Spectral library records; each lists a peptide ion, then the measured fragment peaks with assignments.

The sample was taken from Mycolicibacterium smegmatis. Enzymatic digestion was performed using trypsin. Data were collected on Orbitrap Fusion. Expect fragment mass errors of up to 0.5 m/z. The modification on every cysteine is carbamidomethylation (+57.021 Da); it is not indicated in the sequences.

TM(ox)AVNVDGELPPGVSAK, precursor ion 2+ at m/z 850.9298
129.17 | 11 = y1-H2O
130.10 | 6
147.11 | 5 = y1
158.99 | 9
171.12 | 7
173.05 | 6
183.03 | 5
185.09 | 10
201.08 | 5 = y2-NH3
218.14 | 5 = y2
226.15 | 5
228.18 | 7
249.07 | 25 = b2
254.05 | 8
270.16 | 7
285.18 | 11
302.16 | 7 = b3-H2O
320.16 | 28 = b3
323.18 | 8
351.17 | 14
373.16 | 7
391.21 | 13 = a4
419.26 | 8 = b4
432.42 | 7
438.28 | 8
455.35 | 7
461.20 | 5 = y5
493.51 | 7
515.32 | 8 = b5-H2O
516.28 | 9 = b5-NH3
517.24 | 5
527.32 | 8
533.27 | 7 = b5
558.36 | 8 = y6
615.28 | 5 = b6-NH3
619.48 | 5
632.32 | 7 = b6
637.42 | 11 = y7-H2O
638.30 | 6
655.43 | 100 = y7
656.35 | 16 = y7+i
690.32 | 5
704.71 | 5
716.35 | 5
768.46 | 11 = y8
818.67 | 7
821.36 | 5
826.40 | 7
829.68 | 6
841.44 | 7
842.21 | 12 = parent-H2O²⁺
927.46 | 9
954.53 | 9 = y10
966.65 | 5
1055.54 | 14
1069.60 | 17 = y11
1070.56 | 9 = y11+i
1120.65 | 6
1154.63 | 17
1155.63 | 5
1157.56 | 6
1168.25 | 6
1219.68 | 5
1282.74 | 12 = y13
Reliability: 0.99

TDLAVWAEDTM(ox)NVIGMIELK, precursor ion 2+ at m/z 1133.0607
129.01 | 22 = y1-H2O
130.05 | 15
136.09 | 17
147.12 | 15 = y1
171.10 | 20
175.12 | 26
183.24 | 17
201.22 | 18
215.07 | 16
240.26 | 16
242.05 | 18
243.18 | 24 = y2-NH3
260.15 | 27 = y2
284.21 | 26
285.11 | 18
286.25 | 20
288.16 | 22
300.11 | 25
330.16 | 68 = b3
356.16 | 21
371.25 | 26
373.13 | 38 = a4
385.20 | 24
387.23 | 37
401.21 | 100 = b4
402.20 | 22 = b4+i
456.20 | 16
457.21 | 26
472.20 | 38 = a5
482.23 | 28 = b5-H2O
500.23 | 54 = b5
501.19 | 17 = b5+i
502.27 | 27 = y4
503.37 | 16
516.46 | 16
540.36 | 15
561.29 | 20
586.68 | 17
615.31 | 19 = y5-H2O
633.21 | 23 = y5 or y11²⁺
640.29 | 16
658.26 | 21 = a6
686.29 | 22 = b6
689.48 | 17
690.39 | 62 = y6
691.40 | 24 = y6+i
701.50 | 18
730.41 | 19
757.22 | 19 = b7
800.20 | 15
803.44 | 39 = y7
804.50 | 22 = y7+i
842.26 | 18
867.54 | 17
916.31 | 15
926.69 | 25
930.52 | 15
1009.39 | 18
1010.50 | 34
1011.40 | 16
1030.45 | 16
1078.53 | 16
1157.73 | 17
1270.52 | 16
Reliability: 0.99

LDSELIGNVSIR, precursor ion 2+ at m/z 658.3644
129.18 | 24
130.05 | 12
136.03 | 31
143.05 | 10
157.12 | 10 = y1-H2O
158.09 | 31 = y1-NH3
159.07 | 9
171.09 | 15
173.17 | 17
175.16 | 40 = y1
183.17 | 17
185.12 | 27
186.02 | 18
187.15 | 9
193.06 | 11
199.11 | 14
201.07 | 20 = a2
217.08 | 25
222.10 | 32
223.09 | 10
227.18 | 12
229.12 | 18 = b2
235.16 | 13
240.08 | 9
242.15 | 10
244.17 | 13
272.14 | 19
288.19 | 18 = y2 or a3
312.20 | 13
314.10 | 15
316.21 | 12 = b3
330.12 | 14
332.16 | 17
342.17 | 11
375.27 | 17 = y3
399.23 | 12
427.14 | 17 = b4-H2O
445.23 | 22 = b4
454.13 | 11
498.15 | 9
502.80 | 22
511.62 | 21
512.27 | 11
545.27 | 12
558.27 | 9 = b5
588.38 | 10 = y5
626.40 | 11
633.35 | 10
641.46 | 9
645.32 | 100 = y6
646.34 | 15 = y6+i
654.16 | 10
673.37 | 13
746.46 | 11
758.42 | 69 = y7
759.44 | 19 = y7+i
772.40 | 11
871.52 | 33 = y8
887.47 | 10
1045.42 | 15
1046.56 | 12
1047.55 | 20
1087.72 | 12 = y10
1202.60 | 9 = y11
Reliability: 0.99